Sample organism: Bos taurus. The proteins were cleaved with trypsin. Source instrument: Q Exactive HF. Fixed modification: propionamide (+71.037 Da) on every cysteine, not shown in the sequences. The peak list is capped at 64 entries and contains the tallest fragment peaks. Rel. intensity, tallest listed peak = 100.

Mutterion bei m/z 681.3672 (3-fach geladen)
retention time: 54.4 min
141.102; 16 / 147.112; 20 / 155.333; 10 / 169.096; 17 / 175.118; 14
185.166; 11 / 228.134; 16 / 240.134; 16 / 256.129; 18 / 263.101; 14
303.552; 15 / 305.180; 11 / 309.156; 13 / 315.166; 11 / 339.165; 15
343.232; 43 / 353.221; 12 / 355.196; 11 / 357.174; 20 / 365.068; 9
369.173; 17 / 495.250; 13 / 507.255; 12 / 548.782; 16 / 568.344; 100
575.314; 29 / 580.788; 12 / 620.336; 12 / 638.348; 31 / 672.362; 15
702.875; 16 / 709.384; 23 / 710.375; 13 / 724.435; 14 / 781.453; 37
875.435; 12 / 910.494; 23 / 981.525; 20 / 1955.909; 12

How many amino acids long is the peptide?
23 amino acid residues.

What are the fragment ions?
141.102	internal AP-CO
147.112	y1
169.096	internal AP
240.134	internal APA
256.129	internal SAP
339.165	b4-H2O
343.232	y3
357.174	b4
369.173	internal PAAE
507.255	b6-H2O
568.344	y6
575.314	y13++
620.336	b7-H2O
638.348	b7
702.875	y16++
709.384	b8
724.435	y8
781.453	y9
910.494	y10
981.525	y11

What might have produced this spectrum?
PTSAPAIAPSPAAEGGVPGAPVK
Posterior probability: 0.99

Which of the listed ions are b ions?
b4, b7 and b8.

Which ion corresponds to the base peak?
What appears at m/z 568.344 is y6, namely the last 6 residues (PGAPVK), charge 1+.

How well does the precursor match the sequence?
Theory gives m/z 681.3687; the error is then -2.3 ppm.

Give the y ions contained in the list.
y1, y3, y6, y8, y9, y10, y11, y13 and y16.